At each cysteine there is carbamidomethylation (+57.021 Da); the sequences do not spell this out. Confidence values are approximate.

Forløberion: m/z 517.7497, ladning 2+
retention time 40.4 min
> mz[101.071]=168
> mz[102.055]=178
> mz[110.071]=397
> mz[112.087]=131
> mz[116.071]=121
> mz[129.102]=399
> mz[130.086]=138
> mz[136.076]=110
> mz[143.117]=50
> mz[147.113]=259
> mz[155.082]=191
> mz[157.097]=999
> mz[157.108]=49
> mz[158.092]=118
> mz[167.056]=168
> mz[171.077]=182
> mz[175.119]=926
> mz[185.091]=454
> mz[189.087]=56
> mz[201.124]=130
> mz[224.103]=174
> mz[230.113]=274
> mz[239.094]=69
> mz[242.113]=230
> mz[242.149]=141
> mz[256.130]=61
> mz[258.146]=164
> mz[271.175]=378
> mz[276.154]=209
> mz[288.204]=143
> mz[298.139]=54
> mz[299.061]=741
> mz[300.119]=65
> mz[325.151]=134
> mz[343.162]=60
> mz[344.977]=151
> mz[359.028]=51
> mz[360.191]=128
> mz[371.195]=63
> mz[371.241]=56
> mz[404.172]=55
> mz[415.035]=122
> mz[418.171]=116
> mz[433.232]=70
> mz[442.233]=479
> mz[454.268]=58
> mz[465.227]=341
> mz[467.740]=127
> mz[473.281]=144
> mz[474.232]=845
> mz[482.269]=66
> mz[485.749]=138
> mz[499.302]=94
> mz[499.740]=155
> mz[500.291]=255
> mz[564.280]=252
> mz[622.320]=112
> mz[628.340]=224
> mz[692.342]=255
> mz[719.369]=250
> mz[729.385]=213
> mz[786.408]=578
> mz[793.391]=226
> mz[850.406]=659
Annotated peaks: y1 at 175.119, y2 at 288.204, y4 at 564.280, y5 at 692.342, y6 at 793.391, y7 at 850.406, y8++ at 474.232, b2 at 185.091, b3 at 242.113, b4 at 343.162, y1-H2O at 157.108, y1-NH3 at 158.092, y2-NH3 at 271.175, y3-CH4SO at 371.241, y5-CH4SO at 628.340, y6-CH4SO at 729.385, y7-CH4SO at 786.408, y8-CH4SO++ at 442.233, y8-H2O++ at 465.227, b3-H2O at 224.103, b4-H2O at 325.151, a2 at 157.097, prec-CH4SO++ at 485.749, PG internal at 155.082, TQ internal at 230.113, PGT internal at 256.130, immonium Q at 101.071, immonium E at 102.055, immonium R-NH3 at 112.087
Best match: SPGTQEM(ox)LR (0.99)
Modifications: oxidation on M7 | Monoisotopic mass: 1033.4862 Da | Precursor mass error: -1.3 ppm | Backbone bonds with an ion: 7 of 8 | Protein's organism: Homo sapiens | Neutral mass: 1033.485 Da | Residues the ladder does not order: E6-M7

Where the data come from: Sample: Homo sapiens. Recorded for this sample: strain: primary erythroid progenitor (CFU-E) cells; material: whole cell lysate; clinical group: healthy donor; treatment: unstimulated, growth factor deprived; method: label-free LC-MS/MS, Q Exactive. The digestion used trypsin. The fragmentation method was HCD.